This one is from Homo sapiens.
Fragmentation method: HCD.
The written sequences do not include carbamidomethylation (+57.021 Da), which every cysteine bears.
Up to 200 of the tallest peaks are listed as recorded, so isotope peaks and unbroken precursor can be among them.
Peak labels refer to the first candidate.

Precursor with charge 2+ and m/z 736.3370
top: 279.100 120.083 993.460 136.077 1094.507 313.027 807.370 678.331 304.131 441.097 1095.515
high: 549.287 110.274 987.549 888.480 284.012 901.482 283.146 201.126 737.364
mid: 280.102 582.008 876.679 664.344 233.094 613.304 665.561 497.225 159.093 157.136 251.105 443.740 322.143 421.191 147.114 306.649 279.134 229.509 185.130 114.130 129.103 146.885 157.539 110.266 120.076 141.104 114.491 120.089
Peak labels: 279.100: b2, 993.460: y7, 136.077: immonium Y, 1094.507: y8, 807.370: y6, 678.331: y5, 1095.515: y8 13C, 549.287: y4, 201.126: int(VT), 280.102: b2 13C, 159.093: immonium W, 251.105: a2, 147.114: y1, 129.103: y1-18
Leading candidate: YDVTWEEMRDK (0.99)
Elemental formula: C64H94N16O22S
Theoretical neutral mass: 1470.6449 Da
Precursor error: +9.9 ppm
Bond coverage: 7 of 10
Source protein: ER membrane protein complex subunit 2 (EMC2, Q15006)
Measured neutral mass: 1470.659 Da